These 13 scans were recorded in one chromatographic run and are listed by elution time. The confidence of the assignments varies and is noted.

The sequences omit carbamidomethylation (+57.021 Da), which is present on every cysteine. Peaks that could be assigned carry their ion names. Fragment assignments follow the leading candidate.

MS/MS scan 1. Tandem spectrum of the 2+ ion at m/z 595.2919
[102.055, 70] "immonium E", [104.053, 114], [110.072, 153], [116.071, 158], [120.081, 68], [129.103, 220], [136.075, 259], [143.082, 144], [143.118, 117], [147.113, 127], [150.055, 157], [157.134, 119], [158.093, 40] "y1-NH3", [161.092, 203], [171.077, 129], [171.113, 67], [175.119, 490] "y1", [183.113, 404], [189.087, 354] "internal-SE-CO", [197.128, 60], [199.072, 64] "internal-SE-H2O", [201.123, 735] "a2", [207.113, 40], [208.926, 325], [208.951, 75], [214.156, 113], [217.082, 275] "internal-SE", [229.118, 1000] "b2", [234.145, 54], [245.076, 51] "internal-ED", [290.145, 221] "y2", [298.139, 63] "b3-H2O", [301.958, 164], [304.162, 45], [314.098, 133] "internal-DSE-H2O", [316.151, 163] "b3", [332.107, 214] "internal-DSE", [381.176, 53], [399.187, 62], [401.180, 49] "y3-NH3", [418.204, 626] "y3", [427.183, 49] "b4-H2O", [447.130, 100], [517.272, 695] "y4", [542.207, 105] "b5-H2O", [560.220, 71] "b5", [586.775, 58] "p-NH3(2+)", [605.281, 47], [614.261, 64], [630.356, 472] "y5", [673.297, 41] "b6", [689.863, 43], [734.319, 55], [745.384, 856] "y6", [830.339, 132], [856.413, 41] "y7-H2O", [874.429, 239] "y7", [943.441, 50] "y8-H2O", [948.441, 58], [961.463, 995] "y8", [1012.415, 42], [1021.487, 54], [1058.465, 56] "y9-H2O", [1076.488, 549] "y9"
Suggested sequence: LDSEDLVQDR (90%)

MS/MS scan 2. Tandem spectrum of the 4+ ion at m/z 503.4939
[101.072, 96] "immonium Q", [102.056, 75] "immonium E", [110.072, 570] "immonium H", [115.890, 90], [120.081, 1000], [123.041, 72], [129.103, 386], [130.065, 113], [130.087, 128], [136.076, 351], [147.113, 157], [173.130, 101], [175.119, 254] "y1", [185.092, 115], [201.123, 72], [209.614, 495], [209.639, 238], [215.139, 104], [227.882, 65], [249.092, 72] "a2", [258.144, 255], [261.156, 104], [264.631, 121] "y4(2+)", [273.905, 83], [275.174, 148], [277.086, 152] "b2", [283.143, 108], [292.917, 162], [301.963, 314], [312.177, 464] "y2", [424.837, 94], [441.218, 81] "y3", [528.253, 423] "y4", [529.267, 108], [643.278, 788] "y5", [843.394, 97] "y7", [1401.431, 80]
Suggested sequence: M(ox)ELEALHQSLSIDSEHR (90%)

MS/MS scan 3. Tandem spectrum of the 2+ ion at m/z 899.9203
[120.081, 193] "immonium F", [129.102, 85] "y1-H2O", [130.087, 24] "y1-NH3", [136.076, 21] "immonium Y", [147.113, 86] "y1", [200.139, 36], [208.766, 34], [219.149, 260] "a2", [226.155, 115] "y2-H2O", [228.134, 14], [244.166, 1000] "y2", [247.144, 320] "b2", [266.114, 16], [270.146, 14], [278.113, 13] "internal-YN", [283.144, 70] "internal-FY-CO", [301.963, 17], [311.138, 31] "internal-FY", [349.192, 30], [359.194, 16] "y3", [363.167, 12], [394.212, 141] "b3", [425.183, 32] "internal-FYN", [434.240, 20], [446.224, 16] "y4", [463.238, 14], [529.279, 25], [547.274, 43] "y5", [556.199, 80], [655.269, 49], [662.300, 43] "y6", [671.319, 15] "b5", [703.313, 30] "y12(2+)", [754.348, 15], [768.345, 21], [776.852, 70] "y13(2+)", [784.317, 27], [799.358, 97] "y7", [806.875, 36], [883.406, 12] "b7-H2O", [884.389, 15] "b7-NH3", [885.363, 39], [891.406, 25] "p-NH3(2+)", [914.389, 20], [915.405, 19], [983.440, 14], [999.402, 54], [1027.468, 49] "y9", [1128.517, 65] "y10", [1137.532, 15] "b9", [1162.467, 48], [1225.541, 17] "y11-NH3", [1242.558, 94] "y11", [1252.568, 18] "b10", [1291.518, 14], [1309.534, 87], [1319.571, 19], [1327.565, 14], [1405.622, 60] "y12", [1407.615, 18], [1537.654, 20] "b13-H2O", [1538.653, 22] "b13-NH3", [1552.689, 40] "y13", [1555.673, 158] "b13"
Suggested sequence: FVFYNTEVHDTSDPK (99%)

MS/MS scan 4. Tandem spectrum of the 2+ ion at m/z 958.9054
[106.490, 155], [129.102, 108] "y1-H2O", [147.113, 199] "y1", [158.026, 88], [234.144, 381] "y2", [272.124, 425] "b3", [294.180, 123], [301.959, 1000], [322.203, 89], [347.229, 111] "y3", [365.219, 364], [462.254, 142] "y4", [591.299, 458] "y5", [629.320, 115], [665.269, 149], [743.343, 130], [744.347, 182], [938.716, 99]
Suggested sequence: GDVMNM(ox)NGDYNVEDLSK (75%); GDVM(ox)NMNGDYNVEDLSK (15%)

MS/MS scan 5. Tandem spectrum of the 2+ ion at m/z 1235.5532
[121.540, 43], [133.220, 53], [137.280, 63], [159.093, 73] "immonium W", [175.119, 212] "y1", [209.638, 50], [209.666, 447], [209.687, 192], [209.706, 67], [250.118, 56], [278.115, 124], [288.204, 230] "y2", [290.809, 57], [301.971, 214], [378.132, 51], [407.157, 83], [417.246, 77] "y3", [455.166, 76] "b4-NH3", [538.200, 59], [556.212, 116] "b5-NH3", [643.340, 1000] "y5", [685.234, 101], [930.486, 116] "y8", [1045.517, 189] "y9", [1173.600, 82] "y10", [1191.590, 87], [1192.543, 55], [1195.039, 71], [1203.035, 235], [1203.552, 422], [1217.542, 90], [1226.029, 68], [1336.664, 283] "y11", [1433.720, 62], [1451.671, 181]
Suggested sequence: NNGWTMESVDYKDTSVPEEIR (90%)

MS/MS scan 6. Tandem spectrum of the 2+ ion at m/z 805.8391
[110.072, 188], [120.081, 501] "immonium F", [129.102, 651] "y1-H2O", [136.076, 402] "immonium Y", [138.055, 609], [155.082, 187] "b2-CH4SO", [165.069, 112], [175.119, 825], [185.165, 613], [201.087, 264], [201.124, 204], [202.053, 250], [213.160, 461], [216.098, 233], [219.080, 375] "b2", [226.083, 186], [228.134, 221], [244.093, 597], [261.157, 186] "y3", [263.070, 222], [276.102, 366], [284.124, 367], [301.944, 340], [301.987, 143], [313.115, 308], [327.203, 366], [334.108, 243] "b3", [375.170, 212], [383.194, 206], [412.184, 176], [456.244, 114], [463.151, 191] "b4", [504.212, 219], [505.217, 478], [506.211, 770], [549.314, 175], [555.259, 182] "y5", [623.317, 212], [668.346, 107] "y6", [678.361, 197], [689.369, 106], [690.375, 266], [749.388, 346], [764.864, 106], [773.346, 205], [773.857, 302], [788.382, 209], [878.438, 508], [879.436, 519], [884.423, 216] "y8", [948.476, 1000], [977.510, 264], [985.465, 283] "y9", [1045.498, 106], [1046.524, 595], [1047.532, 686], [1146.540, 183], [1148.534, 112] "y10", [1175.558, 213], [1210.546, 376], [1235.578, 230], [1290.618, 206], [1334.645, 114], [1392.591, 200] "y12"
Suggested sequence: AM(ox)DEYTSEIFM(ox)GGK (90%)

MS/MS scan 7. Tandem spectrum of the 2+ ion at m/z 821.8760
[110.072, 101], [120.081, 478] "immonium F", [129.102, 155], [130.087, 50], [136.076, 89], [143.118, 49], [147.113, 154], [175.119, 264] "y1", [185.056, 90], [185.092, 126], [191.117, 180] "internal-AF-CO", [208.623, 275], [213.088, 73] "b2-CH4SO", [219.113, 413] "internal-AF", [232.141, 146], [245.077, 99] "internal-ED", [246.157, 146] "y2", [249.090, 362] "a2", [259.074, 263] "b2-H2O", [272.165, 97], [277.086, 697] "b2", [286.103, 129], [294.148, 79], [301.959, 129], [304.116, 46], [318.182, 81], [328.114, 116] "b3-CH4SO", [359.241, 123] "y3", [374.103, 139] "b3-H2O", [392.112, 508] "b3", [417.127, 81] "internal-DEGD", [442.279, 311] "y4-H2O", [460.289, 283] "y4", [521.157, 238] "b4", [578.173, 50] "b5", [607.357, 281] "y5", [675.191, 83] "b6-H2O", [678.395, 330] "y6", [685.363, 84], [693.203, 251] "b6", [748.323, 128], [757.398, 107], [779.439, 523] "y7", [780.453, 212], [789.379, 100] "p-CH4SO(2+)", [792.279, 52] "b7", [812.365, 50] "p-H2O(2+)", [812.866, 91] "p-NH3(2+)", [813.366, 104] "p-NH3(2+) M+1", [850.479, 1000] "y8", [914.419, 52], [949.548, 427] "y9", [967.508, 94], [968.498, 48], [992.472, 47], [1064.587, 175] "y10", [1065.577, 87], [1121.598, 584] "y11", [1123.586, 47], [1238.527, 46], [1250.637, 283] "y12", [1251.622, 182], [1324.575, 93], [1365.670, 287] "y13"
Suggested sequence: M(ox)EDEGDVATAFTLAR with an M+1 precursor (90%)

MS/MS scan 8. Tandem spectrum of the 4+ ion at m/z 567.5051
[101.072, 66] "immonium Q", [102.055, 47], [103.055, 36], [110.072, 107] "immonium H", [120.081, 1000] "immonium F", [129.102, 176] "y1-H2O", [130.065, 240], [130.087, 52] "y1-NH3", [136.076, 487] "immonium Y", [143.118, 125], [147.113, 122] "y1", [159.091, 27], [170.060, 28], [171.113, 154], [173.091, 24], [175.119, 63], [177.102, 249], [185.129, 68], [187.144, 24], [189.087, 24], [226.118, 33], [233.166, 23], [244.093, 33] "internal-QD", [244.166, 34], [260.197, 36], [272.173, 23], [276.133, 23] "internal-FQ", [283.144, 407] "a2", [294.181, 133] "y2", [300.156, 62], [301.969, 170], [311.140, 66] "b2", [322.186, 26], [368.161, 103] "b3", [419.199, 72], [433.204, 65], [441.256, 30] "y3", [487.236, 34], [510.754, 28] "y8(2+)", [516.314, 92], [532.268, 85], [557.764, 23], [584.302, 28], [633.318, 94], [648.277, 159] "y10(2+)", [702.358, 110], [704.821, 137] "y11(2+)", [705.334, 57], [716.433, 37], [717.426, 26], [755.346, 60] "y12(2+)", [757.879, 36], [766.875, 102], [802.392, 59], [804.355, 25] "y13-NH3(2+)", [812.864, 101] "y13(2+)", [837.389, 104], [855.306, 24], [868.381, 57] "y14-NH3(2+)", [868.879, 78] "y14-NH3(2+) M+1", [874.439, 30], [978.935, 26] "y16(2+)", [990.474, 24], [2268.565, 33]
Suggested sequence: FYGFQDTLCDDRGNHFFK (99%)
Likely also present: VAEAVDKDELTVEER [z=3] - b2 171.113, y1 175.119, b3 300.156, y3 433.204, y5 633.318, y8 990.474

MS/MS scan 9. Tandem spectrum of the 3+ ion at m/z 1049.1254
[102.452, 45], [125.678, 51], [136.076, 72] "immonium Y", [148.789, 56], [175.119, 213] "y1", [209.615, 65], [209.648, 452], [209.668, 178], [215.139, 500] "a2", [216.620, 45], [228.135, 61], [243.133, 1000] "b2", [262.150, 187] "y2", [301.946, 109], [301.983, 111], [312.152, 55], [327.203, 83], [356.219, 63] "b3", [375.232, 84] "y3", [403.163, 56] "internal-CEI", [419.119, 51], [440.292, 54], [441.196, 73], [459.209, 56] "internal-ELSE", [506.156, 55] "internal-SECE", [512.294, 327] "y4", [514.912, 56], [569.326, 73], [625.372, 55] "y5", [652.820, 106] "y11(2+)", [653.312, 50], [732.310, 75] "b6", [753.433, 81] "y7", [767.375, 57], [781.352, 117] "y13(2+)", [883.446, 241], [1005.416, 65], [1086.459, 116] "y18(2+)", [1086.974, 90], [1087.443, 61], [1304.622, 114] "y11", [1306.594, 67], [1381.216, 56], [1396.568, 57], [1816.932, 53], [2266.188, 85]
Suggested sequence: IELSECEIYASCEPCPM(ox)CFGAIHLSR (90%)

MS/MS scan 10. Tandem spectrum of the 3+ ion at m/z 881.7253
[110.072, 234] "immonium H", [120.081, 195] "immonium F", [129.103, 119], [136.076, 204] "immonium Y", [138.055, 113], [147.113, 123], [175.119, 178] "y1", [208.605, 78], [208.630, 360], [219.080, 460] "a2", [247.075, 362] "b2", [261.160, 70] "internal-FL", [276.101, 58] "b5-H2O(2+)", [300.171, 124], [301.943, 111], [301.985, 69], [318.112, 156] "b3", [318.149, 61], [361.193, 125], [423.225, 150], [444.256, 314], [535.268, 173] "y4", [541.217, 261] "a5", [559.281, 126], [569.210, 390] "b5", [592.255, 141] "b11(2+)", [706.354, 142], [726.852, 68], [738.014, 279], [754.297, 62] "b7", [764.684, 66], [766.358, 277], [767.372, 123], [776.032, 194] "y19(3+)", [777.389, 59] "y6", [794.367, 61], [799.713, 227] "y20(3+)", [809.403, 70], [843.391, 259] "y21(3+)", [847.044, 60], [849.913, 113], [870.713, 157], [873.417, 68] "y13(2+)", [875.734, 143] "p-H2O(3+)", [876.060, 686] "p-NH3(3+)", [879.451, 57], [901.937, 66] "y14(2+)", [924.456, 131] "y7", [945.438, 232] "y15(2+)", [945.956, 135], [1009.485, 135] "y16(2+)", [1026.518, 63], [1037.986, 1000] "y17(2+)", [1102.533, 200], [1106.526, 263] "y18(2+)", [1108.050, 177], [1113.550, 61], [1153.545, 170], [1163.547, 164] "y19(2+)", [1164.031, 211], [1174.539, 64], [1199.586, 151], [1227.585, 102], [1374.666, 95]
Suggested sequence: DMANHGQSGERPFYEFLESCLR (99%)

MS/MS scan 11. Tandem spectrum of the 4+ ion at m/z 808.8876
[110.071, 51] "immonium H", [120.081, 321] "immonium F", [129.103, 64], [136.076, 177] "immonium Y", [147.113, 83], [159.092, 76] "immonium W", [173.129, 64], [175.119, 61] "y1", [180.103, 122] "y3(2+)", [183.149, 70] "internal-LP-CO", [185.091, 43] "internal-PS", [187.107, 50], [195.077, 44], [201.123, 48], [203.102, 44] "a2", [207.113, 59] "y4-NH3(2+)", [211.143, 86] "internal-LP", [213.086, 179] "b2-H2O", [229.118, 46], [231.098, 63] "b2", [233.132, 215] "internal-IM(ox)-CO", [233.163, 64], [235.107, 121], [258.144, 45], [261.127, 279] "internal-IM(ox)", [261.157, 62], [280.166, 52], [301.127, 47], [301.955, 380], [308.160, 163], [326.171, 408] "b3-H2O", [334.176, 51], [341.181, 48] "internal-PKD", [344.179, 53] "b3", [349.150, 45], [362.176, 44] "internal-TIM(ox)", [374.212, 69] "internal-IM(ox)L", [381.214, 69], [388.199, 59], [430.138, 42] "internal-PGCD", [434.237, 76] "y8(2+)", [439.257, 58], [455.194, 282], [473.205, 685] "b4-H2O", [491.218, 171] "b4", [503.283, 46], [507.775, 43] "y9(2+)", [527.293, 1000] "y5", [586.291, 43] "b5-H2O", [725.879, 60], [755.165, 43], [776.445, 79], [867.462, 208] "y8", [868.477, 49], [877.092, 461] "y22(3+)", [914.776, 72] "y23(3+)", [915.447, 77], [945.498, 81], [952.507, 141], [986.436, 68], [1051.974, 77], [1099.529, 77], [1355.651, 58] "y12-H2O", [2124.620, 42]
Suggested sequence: ETIM(ox)LPGCDYNHWLIVMEFPKDPAPSR (90%)

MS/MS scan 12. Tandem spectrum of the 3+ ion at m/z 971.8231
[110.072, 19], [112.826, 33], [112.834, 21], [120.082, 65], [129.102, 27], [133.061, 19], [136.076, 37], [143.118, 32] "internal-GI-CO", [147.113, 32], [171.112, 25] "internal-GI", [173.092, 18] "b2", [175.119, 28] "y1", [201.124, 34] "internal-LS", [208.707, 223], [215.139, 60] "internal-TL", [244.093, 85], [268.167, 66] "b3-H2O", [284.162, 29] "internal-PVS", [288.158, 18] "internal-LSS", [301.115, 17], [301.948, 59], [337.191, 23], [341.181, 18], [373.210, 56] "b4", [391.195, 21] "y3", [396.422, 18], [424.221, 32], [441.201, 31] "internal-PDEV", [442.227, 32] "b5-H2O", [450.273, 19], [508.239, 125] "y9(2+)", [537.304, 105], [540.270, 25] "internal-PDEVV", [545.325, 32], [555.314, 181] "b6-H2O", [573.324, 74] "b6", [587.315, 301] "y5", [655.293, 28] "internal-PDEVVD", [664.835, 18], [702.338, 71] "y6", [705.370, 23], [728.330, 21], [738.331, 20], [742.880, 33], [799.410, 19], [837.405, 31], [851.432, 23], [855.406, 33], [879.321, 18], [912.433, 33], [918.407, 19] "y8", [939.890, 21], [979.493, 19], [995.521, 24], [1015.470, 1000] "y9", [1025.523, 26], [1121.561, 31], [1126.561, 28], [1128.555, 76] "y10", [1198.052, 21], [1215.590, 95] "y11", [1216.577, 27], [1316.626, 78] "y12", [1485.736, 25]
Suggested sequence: ATLSSLPDEVVDTVGITSLPSEDPVSER (90%)

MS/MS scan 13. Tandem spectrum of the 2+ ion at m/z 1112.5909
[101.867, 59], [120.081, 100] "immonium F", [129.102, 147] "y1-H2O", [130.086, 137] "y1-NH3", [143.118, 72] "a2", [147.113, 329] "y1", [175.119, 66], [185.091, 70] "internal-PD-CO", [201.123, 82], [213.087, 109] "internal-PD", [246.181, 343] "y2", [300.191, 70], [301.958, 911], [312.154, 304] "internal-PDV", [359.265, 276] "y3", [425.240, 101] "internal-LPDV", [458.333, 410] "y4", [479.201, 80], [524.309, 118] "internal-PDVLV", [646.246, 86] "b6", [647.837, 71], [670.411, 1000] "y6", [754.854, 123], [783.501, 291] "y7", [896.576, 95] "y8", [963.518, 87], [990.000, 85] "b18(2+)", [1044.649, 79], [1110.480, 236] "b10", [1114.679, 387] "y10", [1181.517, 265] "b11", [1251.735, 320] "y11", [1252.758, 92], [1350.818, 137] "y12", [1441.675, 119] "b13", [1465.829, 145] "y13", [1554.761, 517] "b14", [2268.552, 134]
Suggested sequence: GIEEGCIDVHAFLLPDVLVK (99%)

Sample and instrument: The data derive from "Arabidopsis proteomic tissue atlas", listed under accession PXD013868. This sample is of Arabidopsis thaliana origin. Tissues homogenized, trypsin digested; full proteome fractionated by hydrophilic strong anion exchange (24 fractions), phosphopeptides IMAC-enriched and basic RP fractionated; native SEC (Superose 6, 80 fractions); DDA on Q Exactive HF. Recorded for this sample: strain: Columbia-0; genotype: wild type. Protease: trypsin. Which instrument and fragmentation? Q Exactive HF and HCD.